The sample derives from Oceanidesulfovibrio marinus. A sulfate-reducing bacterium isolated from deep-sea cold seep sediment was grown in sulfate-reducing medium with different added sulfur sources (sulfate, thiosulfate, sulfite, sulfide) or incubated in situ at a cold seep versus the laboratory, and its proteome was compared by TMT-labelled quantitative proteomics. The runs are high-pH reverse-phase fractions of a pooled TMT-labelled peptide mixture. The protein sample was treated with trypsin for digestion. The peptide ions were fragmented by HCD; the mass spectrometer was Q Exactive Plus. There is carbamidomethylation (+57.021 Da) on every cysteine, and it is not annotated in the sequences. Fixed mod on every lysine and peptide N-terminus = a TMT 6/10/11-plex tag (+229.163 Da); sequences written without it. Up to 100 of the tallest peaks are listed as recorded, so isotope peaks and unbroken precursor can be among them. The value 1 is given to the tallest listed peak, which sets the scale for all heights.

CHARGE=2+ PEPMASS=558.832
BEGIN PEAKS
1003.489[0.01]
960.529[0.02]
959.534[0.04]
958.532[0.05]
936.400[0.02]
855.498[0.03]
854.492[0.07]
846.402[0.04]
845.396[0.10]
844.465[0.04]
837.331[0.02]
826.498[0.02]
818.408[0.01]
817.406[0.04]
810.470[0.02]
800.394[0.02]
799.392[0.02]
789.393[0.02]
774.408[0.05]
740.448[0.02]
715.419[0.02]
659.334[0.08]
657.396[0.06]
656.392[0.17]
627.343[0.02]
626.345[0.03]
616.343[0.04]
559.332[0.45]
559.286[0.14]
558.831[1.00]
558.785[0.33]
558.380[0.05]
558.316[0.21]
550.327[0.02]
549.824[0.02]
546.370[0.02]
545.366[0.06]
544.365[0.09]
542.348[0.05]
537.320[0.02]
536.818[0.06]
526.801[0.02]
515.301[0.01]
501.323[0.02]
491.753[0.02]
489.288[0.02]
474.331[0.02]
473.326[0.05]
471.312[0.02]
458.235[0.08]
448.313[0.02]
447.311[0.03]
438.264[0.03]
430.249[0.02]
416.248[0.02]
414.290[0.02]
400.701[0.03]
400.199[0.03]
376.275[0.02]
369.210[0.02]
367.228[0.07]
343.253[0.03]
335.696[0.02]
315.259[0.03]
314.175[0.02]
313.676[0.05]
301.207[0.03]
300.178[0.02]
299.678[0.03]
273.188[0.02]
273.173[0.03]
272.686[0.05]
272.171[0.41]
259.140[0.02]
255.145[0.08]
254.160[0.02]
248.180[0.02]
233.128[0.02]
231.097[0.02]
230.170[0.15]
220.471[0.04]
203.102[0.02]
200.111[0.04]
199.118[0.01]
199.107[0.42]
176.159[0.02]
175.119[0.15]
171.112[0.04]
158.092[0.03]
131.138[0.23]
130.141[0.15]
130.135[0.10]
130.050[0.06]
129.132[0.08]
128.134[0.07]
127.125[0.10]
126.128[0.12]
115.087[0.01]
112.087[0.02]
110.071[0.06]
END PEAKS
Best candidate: IGTPAATTR
Confidence: good
Molecular formula: C45[13C]4H86N13[15N]O15
Calculated monoisotopic mass: 1115.6502 Da
Matched intensity: 43%
Bonds covered: 4 of 8
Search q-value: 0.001
Protein match: Serine hydroxymethyltransferase (glyA, A0ABX6NLR3)
Location: 364-372
Precursor neutral mass: 1115.649 Da
Assigned peaks: 112.087 (immonium R-NH3), 126.128 (tag reporter), 127.125 (tag reporter), 128.134 (tag reporter), 129.132 (tag reporter), 130.135 (tag reporter), 130.141 (tag reporter), 131.138 (tag reporter), 158.092 (y1-NH3), 175.119 (y1), 230.170 (cleaved tag), 259.140 (y2-NH3), 315.259 (a1), 343.253 (b1), 473.326 (a3), 474.331 (a3 M+1), 501.323 (b3), 549.824 (precursor-H2O 2+), 550.327 (precursor-H2O 2+ M+1), 558.831 (precursor 2+), 559.332 (precursor 2+ M+1), 616.343 (y6), 740.448 (b6), 774.408 (y8)